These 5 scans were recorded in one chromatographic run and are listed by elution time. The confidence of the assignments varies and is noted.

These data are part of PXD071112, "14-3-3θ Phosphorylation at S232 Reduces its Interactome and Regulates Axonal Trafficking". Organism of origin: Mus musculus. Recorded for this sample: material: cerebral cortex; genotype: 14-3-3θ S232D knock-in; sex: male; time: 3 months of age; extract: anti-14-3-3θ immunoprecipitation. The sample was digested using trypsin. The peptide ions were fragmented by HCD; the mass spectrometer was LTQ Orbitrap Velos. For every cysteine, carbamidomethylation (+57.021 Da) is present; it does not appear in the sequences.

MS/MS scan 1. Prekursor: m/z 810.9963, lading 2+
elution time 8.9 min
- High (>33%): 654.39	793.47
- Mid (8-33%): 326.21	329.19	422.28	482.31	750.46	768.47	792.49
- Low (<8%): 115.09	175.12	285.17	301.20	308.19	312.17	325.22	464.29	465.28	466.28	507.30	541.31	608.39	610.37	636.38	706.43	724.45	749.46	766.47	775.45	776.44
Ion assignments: -
Best candidate: none found
Observed mass: 1619.978 Da

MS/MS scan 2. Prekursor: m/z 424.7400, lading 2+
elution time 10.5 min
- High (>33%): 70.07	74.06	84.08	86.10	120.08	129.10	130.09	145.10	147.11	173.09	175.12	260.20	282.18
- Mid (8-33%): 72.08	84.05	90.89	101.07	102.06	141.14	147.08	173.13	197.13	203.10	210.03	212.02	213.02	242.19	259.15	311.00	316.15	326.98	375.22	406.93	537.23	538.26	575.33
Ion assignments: 74.06 is a1, 84.08 is imm(K-17), 86.10 is imm(L/I), 129.10 is y1-18, 130.09 is y1-17, 145.10 is a2, 147.11 is y1, 173.09 is b2, 242.19 is y2-18, 260.20 is y2, 316.15 is internal-LSD, 375.22 is y3
Best candidate: TATLSDIK [0.98]
Bonds covered: 4 of 7; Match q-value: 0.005; Protein: Alpha-actinin-4 (Actn4, P57780); Observed mass: 847.465 Da

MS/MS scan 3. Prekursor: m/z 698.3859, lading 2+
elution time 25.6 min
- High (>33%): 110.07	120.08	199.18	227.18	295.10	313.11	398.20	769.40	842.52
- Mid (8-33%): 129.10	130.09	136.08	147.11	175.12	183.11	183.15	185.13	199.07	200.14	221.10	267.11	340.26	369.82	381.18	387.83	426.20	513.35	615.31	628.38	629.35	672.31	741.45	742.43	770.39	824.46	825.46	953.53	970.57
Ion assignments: 129.10 is y1-18, 130.09 is y1-17, 147.11 is y1, 199.07 is b2, 295.10 is b3-18, 313.11 is b3, 398.20 is a4, 426.20 is b4, 513.35 is y4, 628.38 is y5, 842.52 is y7, 953.53 is y8-17, 970.57 is y8
Best candidate: Q(-nh3)SNIQTLDRPIK [0.40]; QSN(-nh3)IQTLDRPIK [0.35]; none of these [0.25]
The site of the modification is ambiguous.
Observed mass: 1394.757 Da

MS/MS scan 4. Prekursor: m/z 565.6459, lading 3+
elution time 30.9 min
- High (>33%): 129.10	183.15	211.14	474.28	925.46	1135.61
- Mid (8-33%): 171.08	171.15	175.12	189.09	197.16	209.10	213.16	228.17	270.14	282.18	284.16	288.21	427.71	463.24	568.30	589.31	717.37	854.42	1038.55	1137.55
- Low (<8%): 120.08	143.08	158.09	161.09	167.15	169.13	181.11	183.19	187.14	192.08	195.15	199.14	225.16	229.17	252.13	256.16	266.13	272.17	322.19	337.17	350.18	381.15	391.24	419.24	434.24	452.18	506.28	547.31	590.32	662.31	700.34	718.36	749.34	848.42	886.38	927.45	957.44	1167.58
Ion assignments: -
Best candidate: unidentified
Observed mass: 1693.916 Da

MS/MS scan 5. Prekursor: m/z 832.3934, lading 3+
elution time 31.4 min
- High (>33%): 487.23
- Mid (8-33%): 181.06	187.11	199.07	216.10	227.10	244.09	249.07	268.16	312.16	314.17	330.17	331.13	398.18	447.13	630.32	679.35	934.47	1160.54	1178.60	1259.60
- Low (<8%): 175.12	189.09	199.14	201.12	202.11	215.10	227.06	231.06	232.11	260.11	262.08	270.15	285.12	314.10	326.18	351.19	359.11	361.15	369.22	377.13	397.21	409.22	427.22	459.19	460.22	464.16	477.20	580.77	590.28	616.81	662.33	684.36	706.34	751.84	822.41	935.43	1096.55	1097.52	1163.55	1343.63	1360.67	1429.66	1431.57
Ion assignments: 189.09 is a2, 199.07 is b2-18, 231.06 is y2-18, 249.07 is y2, 312.16 is b3-18, 314.17 is internal-VVD, 330.17 is b3, 331.13 is internal-SQD, 377.13 is y3, 427.22 is internal-TPEV, 459.19 is b4-18, 460.22 is internal-VTCV, 464.16 is y4, 477.20 is b4, 590.28 is b5, 630.32 is b11^2, 751.84 is b13-18^2, 934.47 is b8, 1160.54 is b10, 1343.63 is b12-17, 1360.67 is b12
Best candidate: DTLM(ox)ISRTPEVTCVVVDVSQDD [0.90]
Bonds covered: 10 of 21; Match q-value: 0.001; Observed mass: 2494.158 Da